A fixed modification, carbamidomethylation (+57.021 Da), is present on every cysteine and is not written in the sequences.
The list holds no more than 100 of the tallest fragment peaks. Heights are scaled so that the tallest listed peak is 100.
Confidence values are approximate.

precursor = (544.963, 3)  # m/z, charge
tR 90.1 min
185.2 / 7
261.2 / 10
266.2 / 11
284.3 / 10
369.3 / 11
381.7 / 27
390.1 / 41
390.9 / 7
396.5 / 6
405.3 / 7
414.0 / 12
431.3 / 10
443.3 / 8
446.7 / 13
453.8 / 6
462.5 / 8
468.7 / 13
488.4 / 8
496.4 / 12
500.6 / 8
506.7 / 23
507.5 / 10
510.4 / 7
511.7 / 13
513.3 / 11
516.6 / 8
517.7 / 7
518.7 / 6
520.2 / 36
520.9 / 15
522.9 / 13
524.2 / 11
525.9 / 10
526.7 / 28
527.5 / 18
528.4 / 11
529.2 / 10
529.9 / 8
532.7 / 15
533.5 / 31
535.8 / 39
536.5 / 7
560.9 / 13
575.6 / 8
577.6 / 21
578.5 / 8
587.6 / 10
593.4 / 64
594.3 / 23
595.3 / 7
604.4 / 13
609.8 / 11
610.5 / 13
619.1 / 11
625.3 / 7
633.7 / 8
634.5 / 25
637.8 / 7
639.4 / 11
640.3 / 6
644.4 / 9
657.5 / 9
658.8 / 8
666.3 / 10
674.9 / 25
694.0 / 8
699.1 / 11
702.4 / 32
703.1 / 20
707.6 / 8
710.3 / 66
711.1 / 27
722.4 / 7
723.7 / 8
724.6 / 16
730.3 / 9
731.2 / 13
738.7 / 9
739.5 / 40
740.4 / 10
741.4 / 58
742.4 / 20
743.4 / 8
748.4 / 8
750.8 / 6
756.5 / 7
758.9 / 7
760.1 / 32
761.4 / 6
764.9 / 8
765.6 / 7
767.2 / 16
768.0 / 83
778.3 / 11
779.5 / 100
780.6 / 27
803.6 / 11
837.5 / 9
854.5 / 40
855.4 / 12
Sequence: NDK(+8)IDFIWSHTLK(+8)
ID confidence: 99%
Modified residues: a heavy SILAC label on K3 and a heavy SILAC label on K13; Chemical formula: C63[13C]12H113N15[15N]4O21; Matched intensity: 32%; Bond coverage: 8 of 12; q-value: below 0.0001; Organism: Staphylococcus aureus; Neutral mass: 1631.867 Da; Order not fixed by the main ion series: I4-D5, S9-H10, T11-K13
Labelled peaks:
ion	m/z
y3++	185.2
y3	369.3
y6++	390.1
y7++	446.7
y4-H2O	488.4
y8++	520.2
y5	593.4
y10++	634.5
y11++	702.4
b6	741.4
b6 13C	742.4
y12++	760.1
y6	779.5
y6 13C	780.6
b7	854.5
b7 13C	855.4

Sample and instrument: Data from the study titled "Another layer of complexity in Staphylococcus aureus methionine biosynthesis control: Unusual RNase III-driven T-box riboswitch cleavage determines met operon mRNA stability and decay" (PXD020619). Species of origin: Staphylococcus aureus subsp. aureus str. Newman. The digest was prepared with trypsin. How were the ions fragmented? By CID. Low-resolution MS/MS; allow 0.5 m/z on fragment masses.